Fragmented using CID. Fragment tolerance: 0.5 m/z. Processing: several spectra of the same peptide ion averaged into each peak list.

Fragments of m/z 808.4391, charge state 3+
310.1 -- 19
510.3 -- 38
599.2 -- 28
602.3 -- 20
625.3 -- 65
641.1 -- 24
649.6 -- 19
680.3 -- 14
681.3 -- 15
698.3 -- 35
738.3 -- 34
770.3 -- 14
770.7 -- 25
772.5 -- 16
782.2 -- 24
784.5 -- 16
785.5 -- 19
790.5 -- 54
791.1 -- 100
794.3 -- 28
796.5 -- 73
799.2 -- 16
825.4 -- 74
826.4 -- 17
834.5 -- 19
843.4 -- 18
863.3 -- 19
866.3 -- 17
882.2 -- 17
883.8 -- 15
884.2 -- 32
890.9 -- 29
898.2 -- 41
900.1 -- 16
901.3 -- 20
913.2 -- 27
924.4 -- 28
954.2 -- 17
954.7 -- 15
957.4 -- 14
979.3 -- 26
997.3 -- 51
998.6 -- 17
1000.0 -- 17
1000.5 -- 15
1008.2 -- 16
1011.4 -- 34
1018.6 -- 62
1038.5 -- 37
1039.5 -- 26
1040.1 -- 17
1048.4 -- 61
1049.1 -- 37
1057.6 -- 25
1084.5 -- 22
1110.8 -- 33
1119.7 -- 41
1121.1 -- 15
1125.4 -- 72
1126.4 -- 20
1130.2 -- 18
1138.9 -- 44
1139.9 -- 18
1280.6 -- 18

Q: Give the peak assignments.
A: y2 +YK 310.1, y4 +TV 510.3, y5 +D 625.3, y6 +L 738.3, y7 +S 825.4, y8 +V 924.4, y9 +N 1038.5, y10 +S 1125.4, y14(2+) 770.7, y16(2+) +SV 863.3, y17(2+) +V 913.2, y21(2+) 1119.7, b6 599.2, b7 +V 698.3, b8 +S 785.5, b9 +V 884.2, b10 +L 997.3, b11 +S 1084.5, b17(2+) 843.4, b18(2+) +L 900.1, b19(2+) +D 957.4, b20(2+) +T 1008.2, b21(2+) +V 1057.6, b22(2+) +Y 1138.9, b7-18 680.3, b7-17 681.3, b9-18 866.3, b13-18 1280.6, b16-18(2+) 791.1, b17-18(2+) 834.5, b18-18(2+) 890.9, b21-18(2+) 1048.4, b22-18(2+) 1130.2, y7 13C 826.4, y9 13C 1039.5, y10 13C 1126.4

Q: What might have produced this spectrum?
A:
* GQAQTIVSVLSTLSNVSLDTVYK | very high